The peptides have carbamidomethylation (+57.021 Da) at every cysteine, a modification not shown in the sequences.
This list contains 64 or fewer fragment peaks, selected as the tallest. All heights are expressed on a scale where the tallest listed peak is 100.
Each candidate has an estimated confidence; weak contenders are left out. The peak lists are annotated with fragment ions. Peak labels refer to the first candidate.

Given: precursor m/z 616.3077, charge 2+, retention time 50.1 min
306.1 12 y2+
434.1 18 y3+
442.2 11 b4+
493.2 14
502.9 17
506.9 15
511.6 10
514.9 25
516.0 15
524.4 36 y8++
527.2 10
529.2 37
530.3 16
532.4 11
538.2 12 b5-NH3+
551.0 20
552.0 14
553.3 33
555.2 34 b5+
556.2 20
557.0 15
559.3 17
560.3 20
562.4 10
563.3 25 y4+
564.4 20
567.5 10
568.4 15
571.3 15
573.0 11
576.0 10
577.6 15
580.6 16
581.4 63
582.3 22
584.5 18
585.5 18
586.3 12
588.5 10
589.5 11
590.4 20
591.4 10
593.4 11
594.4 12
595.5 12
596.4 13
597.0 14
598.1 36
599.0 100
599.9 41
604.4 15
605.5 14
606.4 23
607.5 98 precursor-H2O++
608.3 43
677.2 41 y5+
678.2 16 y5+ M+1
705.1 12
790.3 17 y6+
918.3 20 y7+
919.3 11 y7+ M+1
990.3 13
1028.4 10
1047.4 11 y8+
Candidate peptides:
1. ALEQLNEQMR: secure
Chemical formula: C50H86N16O18S
Theoretical neutral mass: 1230.6027 Da
Mass error: -1.5 ppm
Share of listed intensity explained: 27%
Bonds covered: 7 of 9
Residues whose order the peaks leave open: A1-L2, M9-R10

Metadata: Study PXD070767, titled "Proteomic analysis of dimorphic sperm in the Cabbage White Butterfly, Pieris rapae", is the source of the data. Biological source: Pieris rapae rapae. The study characterizes the sperm proteome of the Cabbage White butterfly, comparing fertilizing eupyrene sperm with anucleate apyrene sperm. Sperm morphs were separated by panning from wild-caught adult males, pooled three males per biological replicate (six per morph), and analyzed label-free with technical replicates. Experimental condition: health: wild-caught adult male. Digested with trypsin. Tandem mass spectra were obtained on Orbitrap Fusion Lumos by means of CID fragmentation. Fragments were measured at unit resolution, so match them within 0.5 m/z.